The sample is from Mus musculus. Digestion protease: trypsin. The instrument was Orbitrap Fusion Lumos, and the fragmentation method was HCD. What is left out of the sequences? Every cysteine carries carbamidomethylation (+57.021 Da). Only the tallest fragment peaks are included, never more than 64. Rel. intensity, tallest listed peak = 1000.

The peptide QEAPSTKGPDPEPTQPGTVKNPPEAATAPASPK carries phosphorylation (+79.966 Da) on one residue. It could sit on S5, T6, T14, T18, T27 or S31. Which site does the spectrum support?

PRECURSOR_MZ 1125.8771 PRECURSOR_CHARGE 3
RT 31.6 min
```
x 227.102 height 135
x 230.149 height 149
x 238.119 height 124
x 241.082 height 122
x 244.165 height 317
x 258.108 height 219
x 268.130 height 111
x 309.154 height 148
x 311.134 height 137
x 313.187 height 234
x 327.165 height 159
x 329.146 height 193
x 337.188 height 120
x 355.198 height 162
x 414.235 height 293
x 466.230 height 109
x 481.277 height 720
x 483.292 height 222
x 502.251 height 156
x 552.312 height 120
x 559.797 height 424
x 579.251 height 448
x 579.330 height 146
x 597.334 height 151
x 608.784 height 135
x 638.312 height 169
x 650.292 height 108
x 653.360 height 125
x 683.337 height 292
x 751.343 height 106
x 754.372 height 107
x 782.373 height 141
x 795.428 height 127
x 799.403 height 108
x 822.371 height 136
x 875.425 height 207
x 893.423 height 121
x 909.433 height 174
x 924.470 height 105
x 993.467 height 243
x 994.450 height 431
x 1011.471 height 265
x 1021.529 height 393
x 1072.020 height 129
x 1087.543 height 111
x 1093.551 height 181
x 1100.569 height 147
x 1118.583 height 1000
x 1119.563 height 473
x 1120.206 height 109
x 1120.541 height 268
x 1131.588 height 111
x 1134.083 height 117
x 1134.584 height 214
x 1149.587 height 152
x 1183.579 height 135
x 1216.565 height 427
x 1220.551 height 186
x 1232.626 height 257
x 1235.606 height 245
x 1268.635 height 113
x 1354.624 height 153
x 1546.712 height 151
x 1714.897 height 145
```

Site assignment: S31 (QEAPSTKGPDPEPTQPGTVKNPPEAATAPAS[Phospho]PK). The signal assigned to y5 at 579.251 and y6 at 650.292 is compatible with S31 and not with T27. Modification at S31 explains y5 at 579.251, y12^2 at 608.784 and y12 at 1216.565; modification at T18 does not. The ions y5 at 579.251, y8 at 822.371 and y12 at 1216.565 fit S31 and not T14.

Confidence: firm, 99%
Peaks accounted for:
m/z 227.10: int. PE
m/z 230.15: int. TK
m/z 241.08: b2-NH3
m/z 244.17: y2
m/z 258.11: b2
m/z 309.15: int. NPP
m/z 311.13: b3-H2O
m/z 313.19: y3-H3PO4
m/z 327.17: int. PTQ
m/z 329.15: b3
m/z 355.20: int. PGTV
m/z 414.24: int. PSTK
m/z 466.23: int. PPEAA
m/z 481.28: y5-H3PO4
m/z 483.29: int. PGTVK
m/z 552.31: y6-H3PO4
m/z 559.80: y12-H3PO4^2
m/z 579.25: y5
m/z 597.33: int. PGTVKN
m/z 608.78: y12^2
m/z 650.29: y6
m/z 653.36: y7-H3PO4
m/z 751.34: y7
m/z 782.37: b15^2
m/z 795.43: y9-H3PO4
m/z 799.40: b8
m/z 822.37: y8
m/z 893.42: y9
m/z 924.47: y10-H3PO4
m/z 993.47: b10-H2O
m/z 994.45: b10-NH3
m/z 1011.47: b10
m/z 1021.53: y11-H3PO4
m/z 1072.02: b21-NH3^2
m/z 1118.58: y12-H3PO4
m/z 1120.21: precursor-NH3^3
m/z 1120.54: b22-NH3^2
m/z 1134.08: y23-H3PO4^2
m/z 1134.58: y23-H3PO4^2 isotope
m/z 1216.57: y12
m/z 1220.55: b12-NH3
m/z 1232.63: y13-H3PO4
m/z 1268.64: b25-H2O^2
m/z 1546.71: b15-NH3
m/z 1714.90: y18-H3PO4